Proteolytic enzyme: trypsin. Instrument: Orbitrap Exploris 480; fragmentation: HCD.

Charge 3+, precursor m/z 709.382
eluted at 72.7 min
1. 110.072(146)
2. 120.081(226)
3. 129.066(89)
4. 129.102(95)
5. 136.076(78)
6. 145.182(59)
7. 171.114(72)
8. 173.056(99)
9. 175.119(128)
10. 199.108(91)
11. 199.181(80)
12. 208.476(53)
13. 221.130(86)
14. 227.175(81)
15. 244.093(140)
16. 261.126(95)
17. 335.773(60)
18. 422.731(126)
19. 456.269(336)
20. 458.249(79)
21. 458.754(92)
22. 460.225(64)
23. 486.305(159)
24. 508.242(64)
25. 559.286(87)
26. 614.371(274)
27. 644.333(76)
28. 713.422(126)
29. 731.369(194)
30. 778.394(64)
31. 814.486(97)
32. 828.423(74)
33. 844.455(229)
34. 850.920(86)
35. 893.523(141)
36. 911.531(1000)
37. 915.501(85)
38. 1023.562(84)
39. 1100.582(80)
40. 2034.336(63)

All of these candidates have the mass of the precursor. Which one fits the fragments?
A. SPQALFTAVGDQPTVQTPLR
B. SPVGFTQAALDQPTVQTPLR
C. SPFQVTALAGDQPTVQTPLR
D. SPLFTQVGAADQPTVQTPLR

C.

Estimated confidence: secure
Fragment ions:
  120.081 imm F
  129.066 int(AG)
  171.114 int(PT-CO)
  173.056 int(GD)
  175.119 y1
  199.108 int(PT)
  244.093 int(DQ)
  456.269 y8^2+
  460.225 b4
  486.305 y4
  559.286 b5
  614.371 y5
  713.422 y6
  731.369 b7
  814.486 y7
  844.455 b8
  893.523 y8-H2O
  911.531 y8
  915.501 b9